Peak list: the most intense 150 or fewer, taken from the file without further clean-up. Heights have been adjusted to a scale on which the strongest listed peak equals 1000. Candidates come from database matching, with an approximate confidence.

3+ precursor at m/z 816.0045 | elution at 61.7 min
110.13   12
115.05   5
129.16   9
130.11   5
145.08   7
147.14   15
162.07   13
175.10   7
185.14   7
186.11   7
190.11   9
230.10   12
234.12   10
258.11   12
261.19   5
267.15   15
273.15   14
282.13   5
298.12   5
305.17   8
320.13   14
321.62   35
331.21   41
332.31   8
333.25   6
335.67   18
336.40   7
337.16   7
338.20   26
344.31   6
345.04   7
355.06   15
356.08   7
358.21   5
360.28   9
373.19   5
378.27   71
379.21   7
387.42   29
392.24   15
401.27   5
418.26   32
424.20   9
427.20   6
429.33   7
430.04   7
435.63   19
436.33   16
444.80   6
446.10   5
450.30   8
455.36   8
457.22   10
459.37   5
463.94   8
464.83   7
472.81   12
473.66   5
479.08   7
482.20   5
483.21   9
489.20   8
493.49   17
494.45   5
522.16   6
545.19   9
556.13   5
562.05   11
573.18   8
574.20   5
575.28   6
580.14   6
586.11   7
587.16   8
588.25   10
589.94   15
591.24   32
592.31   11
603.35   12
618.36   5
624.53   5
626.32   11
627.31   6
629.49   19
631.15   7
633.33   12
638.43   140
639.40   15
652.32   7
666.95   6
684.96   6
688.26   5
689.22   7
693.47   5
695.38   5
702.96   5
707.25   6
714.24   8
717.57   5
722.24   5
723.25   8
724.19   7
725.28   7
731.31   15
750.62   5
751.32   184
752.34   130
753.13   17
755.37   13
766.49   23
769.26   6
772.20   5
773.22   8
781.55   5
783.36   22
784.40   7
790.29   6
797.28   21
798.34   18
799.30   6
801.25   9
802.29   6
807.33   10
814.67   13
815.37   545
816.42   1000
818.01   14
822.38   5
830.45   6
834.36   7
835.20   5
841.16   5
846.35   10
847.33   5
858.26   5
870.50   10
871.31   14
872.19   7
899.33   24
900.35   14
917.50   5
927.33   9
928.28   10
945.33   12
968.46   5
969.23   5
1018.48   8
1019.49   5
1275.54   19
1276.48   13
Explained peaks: [(147.14, "y(1) +K"), (234.12, "y(2) +S"), (331.21, "y(3) +P"), (418.26, "y(4) +S"), (489.20, "y(5) +A"), (603.35, "y(6) +N"), (846.35, "y(8) +DQ"), (1018.48, "y(10) +GD"), (589.94, "y(11)++ +C(+57.02)"), (1275.54, "y(12) +P"), (638.43, "y(12)++"), (267.15, "b(2) +HE"), (338.20, "b(3) +A"), (689.22, "b(6) +PSS(+79.97)"), (899.33, "b(8) +PL"), (629.49, "y(12)-H2O++"), (591.24, "b(6)-H3PO4"), (783.36, "parent-H3PO4+++"), (592.31, "b(6)-H3PO4 isotope"), (847.33, "y(8) isotope"), (900.35, "b(8) isotope"), (1019.49, "y(10) isotope"), (1276.48, "y(12) isotope")]
Suggested sequence: HEAPSS(+79.97)PLSGQPC(+57.02)GDDQNASPSK [toss-up, 45%] / HEAPSS(+79.97)PISGQPC(+57.02)GDDQNASPSK [toss-up, 45%] / HEAPS(+79.97)SPLSGQPC(+57.02)GDDQNASPSK [long shot, 10%]
Measured neutral mass: 2444.992 Da

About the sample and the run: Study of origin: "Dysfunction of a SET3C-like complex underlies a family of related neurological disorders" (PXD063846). Biological source: Mus musculus. The protease used was trypsin. Fragmentation by HCD. Fragment masses are of low resolution, good to about 0.5 m/z.